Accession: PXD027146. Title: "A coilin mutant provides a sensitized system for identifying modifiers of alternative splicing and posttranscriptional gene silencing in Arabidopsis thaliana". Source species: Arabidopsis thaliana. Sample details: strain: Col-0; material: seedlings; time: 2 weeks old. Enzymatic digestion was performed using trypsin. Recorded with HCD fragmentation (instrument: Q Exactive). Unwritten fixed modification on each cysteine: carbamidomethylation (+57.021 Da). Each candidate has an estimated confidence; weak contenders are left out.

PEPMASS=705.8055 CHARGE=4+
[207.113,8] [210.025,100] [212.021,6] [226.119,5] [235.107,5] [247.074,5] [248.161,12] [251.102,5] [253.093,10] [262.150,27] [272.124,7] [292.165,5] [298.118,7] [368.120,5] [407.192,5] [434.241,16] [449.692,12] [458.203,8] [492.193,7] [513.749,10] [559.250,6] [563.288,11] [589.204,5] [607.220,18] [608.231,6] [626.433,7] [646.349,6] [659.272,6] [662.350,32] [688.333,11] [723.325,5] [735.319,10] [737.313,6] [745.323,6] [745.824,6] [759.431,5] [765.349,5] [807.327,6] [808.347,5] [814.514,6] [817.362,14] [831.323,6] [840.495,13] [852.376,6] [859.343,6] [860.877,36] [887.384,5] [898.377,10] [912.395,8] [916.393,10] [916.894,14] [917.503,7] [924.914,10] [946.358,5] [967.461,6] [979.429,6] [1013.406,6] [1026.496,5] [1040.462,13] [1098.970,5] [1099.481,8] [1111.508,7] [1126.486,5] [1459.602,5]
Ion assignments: y2 = 262.150, y8 = 1026.496, y8²⁺ = 513.749, y12²⁺ = 745.323, y14²⁺ = 817.362, y15²⁺ = 860.877, y16²⁺ = 924.914, y20²⁺ = 1098.970, y14-H2O²⁺ = 808.347, y15-NH3²⁺ = 852.376, y16-NH3²⁺ = 916.393, b10-H2O = 807.327, internal-YKD = 407.192, y12²⁺ 13C = 745.824, y16-NH3²⁺ 13C = 916.894, y20²⁺ 13C = 1099.481
Putative IDs:
- SGSSASFGGSFQSGSSNFDSYKDRDSR (90%)
Monoisotopic mass: 2819.2019 Da
Error: -3.2 ppm
Explained intensity: 27%
Neutral mass: 2819.193 Da
Residues whose order the peaks leave open: S1-F7, G8-F11, G14-S15, S16-D19, S20-D25, S26-R27